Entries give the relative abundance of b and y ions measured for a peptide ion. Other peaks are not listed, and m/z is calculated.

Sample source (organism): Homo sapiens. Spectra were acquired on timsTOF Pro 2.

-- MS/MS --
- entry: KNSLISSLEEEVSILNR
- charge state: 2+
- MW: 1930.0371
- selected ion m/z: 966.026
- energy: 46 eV
# Product m/z	norm. int.	annotation
402.246	100.00	y3
443.261	48.46	b4
515.330	36.16	y4
556.345	29.22	b5
602.362	59.23	y5
643.377	33.84	b6
730.409	46.92	b7
843.493	16.92	b8
972.536	30.76	b9
1088.558	17.69	y9
1101.579	40.77	b10
1201.642	60.79	y10
1288.674	25.39	y11
1329.690	47.68	b12
1375.706	17.69	y12
1488.790	15.38	y13
1529.806	83.84	b14

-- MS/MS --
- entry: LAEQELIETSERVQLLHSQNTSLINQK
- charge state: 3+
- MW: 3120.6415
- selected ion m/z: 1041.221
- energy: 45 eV
# Product m/z	norm. int.	annotation
389.214	35.30	y3
502.298	72.80	y4
615.382	45.58	y5
684.356	22.06	b6
691.873	42.65	y12^2
748.415	66.16	y13^2
803.462	54.39	y7
926.483	34.57	b8
940.029	54.39	y16^2
1039.050	52.93	b18^2
1045.564	29.42	y9
1098.590	38.23	y19^2
1132.596	40.43	y10
1160.101	100.00	b20^2
1163.111	38.23	y20^2
1310.682	28.69	b23^2
1367.224	47.07	b24^2
1424.246	33.81	b25^2
1623.881	28.69	y14

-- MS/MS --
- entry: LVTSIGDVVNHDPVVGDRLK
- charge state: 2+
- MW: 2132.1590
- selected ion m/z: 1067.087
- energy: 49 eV
# Product m/z	norm. int.	annotation
416.298	100.00	y3
686.372	67.09	b7
883.536	79.25	y8
1135.611	63.43	b11
1135.622	43.90	y10
1250.638	31.71	b12
1447.802	10.97	y13

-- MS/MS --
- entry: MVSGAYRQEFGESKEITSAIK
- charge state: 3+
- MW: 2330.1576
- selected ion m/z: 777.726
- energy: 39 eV
# Product m/z	norm. int.	annotation
331.234	55.76	y3
418.266	33.33	y4
519.314	31.62	y5
581.819	54.59	y11^2
632.398	43.68	y6
655.354	32.76	y12^2
761.440	52.88	y7
850.391	48.85	b15^2
889.535	35.06	y8
893.430	35.06	b8
943.486	29.88	y16^2
976.567	56.30	y9
979.005	29.88	y17^2
1007.516	32.18	y18^2
1022.472	15.52	b9
1036.491	40.80	b19^2
1051.032	100.00	y19^2
1100.566	49.41	y20^2
1162.631	44.26	y11
1355.605	21.26	b12